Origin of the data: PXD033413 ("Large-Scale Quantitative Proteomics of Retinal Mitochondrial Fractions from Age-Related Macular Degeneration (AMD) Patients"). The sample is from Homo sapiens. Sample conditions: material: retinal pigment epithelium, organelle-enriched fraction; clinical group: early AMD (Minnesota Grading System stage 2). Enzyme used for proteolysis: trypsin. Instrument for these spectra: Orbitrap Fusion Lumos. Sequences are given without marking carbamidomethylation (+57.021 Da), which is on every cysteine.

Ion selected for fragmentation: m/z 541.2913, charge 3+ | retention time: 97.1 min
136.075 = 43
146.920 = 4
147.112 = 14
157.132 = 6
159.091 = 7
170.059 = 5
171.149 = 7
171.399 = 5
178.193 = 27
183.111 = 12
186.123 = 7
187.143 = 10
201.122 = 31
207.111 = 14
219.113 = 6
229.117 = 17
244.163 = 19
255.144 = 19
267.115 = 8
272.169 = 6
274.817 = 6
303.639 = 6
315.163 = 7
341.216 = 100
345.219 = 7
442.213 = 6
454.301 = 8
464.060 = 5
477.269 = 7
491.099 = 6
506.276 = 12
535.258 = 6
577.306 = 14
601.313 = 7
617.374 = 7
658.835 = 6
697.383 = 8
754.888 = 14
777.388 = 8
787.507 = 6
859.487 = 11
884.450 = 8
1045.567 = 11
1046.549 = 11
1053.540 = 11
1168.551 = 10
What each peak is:
  147.11 y1 +K
  244.16 y2 +P
  341.22 y3 +P
  454.30 y4 +I
  859.49 y7 +ELY
  1045.57 y8 +W
  697.38 y11 2+ +YGK
  754.89 y12 2+ +D
  229.12 b2 +LD
  1168.55 b9
  201.12 a2
  186.12 internal GK
  136.08 immonium Y
  159.09 immonium W
Plausible peptides:
1. LDYGKWELYIPPK - 99%
Modified residues: none
Calculated monoisotopic mass: 1620.8552 Da
Precursor error: -1.9 ppm
Bond coverage: 8 of 12
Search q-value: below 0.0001
Taxon: Homo sapiens
Order taken from the database: Y3-K5, E7-Y9